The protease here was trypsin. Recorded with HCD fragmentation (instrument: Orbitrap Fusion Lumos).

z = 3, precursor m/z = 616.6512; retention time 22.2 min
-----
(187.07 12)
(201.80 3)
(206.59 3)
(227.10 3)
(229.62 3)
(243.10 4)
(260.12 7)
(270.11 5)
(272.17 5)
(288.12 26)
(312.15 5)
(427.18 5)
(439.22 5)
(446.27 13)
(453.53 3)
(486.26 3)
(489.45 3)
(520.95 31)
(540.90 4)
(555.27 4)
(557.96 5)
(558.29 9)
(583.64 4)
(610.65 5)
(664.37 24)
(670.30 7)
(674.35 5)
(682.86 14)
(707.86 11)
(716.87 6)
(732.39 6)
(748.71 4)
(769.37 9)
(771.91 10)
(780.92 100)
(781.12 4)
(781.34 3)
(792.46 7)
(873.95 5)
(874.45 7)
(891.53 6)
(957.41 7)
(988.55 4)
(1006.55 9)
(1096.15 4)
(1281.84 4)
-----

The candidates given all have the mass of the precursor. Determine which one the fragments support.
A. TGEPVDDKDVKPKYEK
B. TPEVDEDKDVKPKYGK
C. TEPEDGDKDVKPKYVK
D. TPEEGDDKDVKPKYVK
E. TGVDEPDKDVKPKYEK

Best fit: A

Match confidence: 99%
Peak identities: 780.92 is y13^2, 520.95 is y13^3, 288.12 is b3, 664.37 is y5, 682.86 is y11^2, 446.27 is y7^2, 187.07 is internal GE, 771.91 is y13-18^2, 1006.55 is y8, 792.46 is y6, 260.12 is a3, 957.41 is b9, 874.45 is y15^2 iso1, 670.30 is internal PVDDKD, 732.39 is y12^2, 891.53 is y7, 427.18 is internal PVDD, 312.15 is internal PVD, 873.95 is y15^2, 270.11 is b3-18, 610.65 is parent-18^3, 439.22 is y3, 988.55 is y8-18, 555.27 is internal PVDDK, 227.10 is internal EP